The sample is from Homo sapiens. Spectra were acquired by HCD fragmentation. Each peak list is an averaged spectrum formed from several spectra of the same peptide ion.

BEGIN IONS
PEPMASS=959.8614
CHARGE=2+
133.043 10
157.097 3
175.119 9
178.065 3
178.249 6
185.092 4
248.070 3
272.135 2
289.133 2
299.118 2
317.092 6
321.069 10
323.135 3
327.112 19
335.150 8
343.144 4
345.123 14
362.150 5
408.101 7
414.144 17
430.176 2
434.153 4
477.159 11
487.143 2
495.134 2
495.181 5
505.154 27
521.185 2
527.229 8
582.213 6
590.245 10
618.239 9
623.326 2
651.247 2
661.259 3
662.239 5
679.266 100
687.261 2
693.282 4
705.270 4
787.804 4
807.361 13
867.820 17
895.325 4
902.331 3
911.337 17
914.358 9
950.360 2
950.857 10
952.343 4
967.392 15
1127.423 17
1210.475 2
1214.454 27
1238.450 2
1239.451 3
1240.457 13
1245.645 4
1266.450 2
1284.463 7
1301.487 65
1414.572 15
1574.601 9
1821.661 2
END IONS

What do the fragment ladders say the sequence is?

Precursor m/z 959.8614 at 2+ works out to 1917.708 Da neutral mass.

Beginning at water plus a proton (19.018), read the y ions from the C-terminus:
y1 175.119: +156.101 = R
y? 335.150: +160.031 = a gap, perhaps C + G
y? 495.181: +160.031 = a gap, perhaps C + G
y? 582.213: +87.032 = S
y? 679.266: +97.053 = P
y? 807.361: +128.095 = K
y? 967.392: +160.031 = a gap, perhaps C + G
y? 1127.423: +160.031 = a gap, perhaps C + G
y? 1214.454: +87.031 = S
y? 1301.487: +87.033 = S
y? 1414.572: +113.085 = L/I
y? 1574.601: +160.029 = a gap, perhaps C + G
y? 1821.661: +247.060 = an unassigned stretch
Last y -> MH+ (whole peptide): 97.05 = P

b series, read from the N-terminus, beginning at a proton (1.007):
b2 185.092: +184.085 = a gap, perhaps P + S
b? 345.123: +160.031 = a gap, perhaps C + G
b? 505.154: +160.031 = a gap, perhaps C + G
b? 618.239: +113.085 = L/I
b? 705.270: +87.031 = S
b? 1240.457: +535.187 = an unassigned stretch

The complement of y 1821.661 lies 87.03 from b 185.092: S

Reading, N- to C-terminus: PS<gap 160.031><gap 160.031>LSS<gap 160.031><gap 160.031>KPS<gap 160.031><gap 160.031>R (unresolved stretches are given as masses). Any L could be I.

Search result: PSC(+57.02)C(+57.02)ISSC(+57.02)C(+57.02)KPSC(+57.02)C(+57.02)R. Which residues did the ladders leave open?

160.031: C(+57.02), 160.031 by calculation
160.031: C(+57.02), 160.031 by calculation
160.031: C(+57.02), 160.031 by calculation
160.031: C(+57.02), 160.031 by calculation
160.031: C(+57.02), 160.031 by calculation
160.031: C(+57.02), 160.031 by calculation
Peptide mass: 1917.708 Da (calculated).

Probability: 99%
Identified fragments: 175.119 [y1] | 335.150 [y2] | 495.181 [y3] | 582.213 [y4] | 679.266 [y5] | 807.361 [y6] | 967.392 [y7] | 1127.423 [y8] | 1214.454 [y9] | 1301.487 [y10] | 651.247 [y10(2+)] | 1414.572 [y11] | 1574.601 [y12] | 787.804 [y12(2+)] | 867.820 [y13(2+)] | 1821.661 [y14] | 911.337 [y14(2+)] | 185.092 [b2] | 345.123 [b3] | 505.154 [b4] | 618.239 [b5] | 705.270 [b6] | 1240.457 [b10] | 661.259 [y5-H2O] | 662.239 [y5-NH3] | 950.360 [y7-NH3] | 1284.463 [y10-NH3] | 902.331 [y14-H2O(2+)] | 327.112 [b3-H2O] | 487.143 [b4-H2O] | 687.261 [b6-H2O] | 157.097 [a2] | 477.159 [a4] | 590.245 [a5] | 950.857 [precursor-H2O(2+)] | 248.070 [SC(+57.02) internal] | 289.133 [C(+57.02)K internal] | 321.069 [C(+57.02)C(+57.02) internal] | 408.101 [SC(+57.02)C(+57.02) internal] | 434.153 [C(+57.02)C(+57.02)I internal] | 495.134 [SSC(+57.02)C(+57.02) internal] | 521.185 [SC(+57.02)C(+57.02)I internal] | 133.043 [immonium C(cam)]